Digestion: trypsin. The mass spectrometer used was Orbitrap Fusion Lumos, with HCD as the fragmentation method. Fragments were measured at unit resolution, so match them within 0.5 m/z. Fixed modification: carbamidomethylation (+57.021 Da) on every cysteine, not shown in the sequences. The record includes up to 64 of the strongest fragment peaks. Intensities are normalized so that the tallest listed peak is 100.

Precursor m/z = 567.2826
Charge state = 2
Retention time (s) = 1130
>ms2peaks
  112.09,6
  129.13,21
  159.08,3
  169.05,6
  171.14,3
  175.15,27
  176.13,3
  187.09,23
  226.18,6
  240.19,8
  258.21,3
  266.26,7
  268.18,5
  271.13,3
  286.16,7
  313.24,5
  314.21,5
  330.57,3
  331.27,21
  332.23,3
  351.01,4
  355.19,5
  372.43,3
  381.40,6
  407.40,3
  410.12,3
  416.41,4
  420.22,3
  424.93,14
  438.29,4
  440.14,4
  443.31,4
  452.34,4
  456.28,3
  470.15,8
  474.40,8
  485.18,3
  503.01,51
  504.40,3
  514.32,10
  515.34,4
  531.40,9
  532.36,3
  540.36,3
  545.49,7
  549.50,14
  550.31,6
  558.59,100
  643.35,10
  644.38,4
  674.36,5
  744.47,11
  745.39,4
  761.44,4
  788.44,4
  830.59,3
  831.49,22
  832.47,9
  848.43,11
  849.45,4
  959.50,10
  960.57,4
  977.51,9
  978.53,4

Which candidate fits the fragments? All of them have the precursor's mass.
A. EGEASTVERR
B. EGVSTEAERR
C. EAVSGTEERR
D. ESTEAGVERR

Candidate B. A count of matched b and y ions gives 9 for A, 14 for B, 6 for C and 5 for D.

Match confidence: confident, 99%
Ions assigned:
159.08 → a(2)+
169.05 → b(2)-H2O+
175.15 → y(1)+
187.09 → b(2)+
258.21 → a(3)+
268.18 → b(3)-H2O+
286.16 → b(3)+
313.24 → y(2)-H2O+
314.21 → y(2)-NH3+
331.27 → y(2)+
355.19 → b(4)-H2O+
424.93 → y(7)++
443.31 → y(3)-NH3+
456.28 → b(5)-H2O+
474.40 → y(8)++ or b(5)+
503.01 → y(9)++
514.32 → y(4)-NH3+
515.34 → y(4)-NH3+ 13C
531.40 → y(4)+
532.36 → y(4)+ 13C
558.59 → precursor-H2O++
643.35 → y(5)-NH3+
644.38 → y(5)-NH3+ 13C
674.36 → b(7)+
744.47 → y(6)-NH3+
745.39 → y(6)-NH3+ 13C
761.44 → y(6)+
831.49 → y(7)-NH3+
832.47 → y(7)-NH3+ 13C
848.43 → y(7)+
849.45 → y(7)+ 13C
959.50 → b(9)+
960.57 → b(9)+ 13C